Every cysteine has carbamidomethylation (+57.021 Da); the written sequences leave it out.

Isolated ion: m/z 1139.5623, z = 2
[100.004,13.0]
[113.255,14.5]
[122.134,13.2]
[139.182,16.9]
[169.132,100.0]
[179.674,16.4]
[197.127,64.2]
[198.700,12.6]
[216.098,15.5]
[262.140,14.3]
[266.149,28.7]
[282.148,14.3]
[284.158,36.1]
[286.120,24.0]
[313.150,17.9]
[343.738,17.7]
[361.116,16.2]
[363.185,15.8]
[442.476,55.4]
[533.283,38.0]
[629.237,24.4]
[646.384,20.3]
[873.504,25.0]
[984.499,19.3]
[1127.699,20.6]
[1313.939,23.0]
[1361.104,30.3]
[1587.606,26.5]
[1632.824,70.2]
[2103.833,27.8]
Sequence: SGAPVSM(ox)PGMMETILNLGLTDK, probability 90%
Modifications: oxidation on M7
Error: +2.0 ppm
Bond coverage: 8 of 21
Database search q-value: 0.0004
Measured neutral mass: 2277.110 Da
Order not fixed by the main ion series: S1-A3, V5-M7, P8-I14, L15-N16, G18-L19, D21-K22
Peak annotations: y(15) (1632.82) | y(5) (533.28) | int PVS (284.16) | int PVS-H2O (266.15) | y(8) (873.50) | int PGM (286.12) | y(6) (646.38) | b(4) (313.15) | y(3) (363.19) | b(3) (216.10) | y(2) (262.14)

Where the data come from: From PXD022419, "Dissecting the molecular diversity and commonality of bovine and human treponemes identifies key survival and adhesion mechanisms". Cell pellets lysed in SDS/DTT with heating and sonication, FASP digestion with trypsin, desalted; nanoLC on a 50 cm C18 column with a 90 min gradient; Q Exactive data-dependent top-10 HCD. Experimental condition: material: cell pellet. The digest was prepared with trypsin. Instrument of acquisition: Q Exactive.